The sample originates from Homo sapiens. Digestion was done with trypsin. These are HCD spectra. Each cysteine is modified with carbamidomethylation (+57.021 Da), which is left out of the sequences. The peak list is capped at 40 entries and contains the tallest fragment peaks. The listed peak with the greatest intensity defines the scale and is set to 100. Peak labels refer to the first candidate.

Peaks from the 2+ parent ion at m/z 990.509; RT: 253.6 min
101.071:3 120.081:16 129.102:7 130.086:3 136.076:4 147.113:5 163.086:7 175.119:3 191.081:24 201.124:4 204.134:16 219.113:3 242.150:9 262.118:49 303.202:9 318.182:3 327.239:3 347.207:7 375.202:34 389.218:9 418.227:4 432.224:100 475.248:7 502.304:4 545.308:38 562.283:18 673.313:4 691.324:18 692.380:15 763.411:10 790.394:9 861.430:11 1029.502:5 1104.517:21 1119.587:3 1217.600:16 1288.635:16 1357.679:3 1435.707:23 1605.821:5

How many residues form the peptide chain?
Residues: 19.

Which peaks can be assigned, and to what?
147.113 = y1, 204.134 = y2, 303.202 = y3, 418.227 = y4, 475.248 = y5, 562.283 = y6, 691.324 = y7, 790.394 = y8, 861.430 = y9, 1104.517 = y11, 1217.600 = y12, 1288.635 = y13, 1435.707 = y14, 1605.821 = y16, 191.081 = b1, 262.118 = b2, 375.202 = b3, 432.224 = b4, 545.308 = b5, 692.380 = b6, 763.411 = b7, 1119.587 = b10, 129.102 = y1-H2O, 130.086 = y1-NH3, 673.313 = y7-H2O, 163.086 = a1, 347.207 = a3, 219.113 = internal FA, 242.150 = internal ALG, 318.182 = internal GIF, 389.218 = internal GIFA, 120.081 = immonium F

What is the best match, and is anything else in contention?
(carb)-FALGIFAINEAVESGDVGK
Reliability: 0.99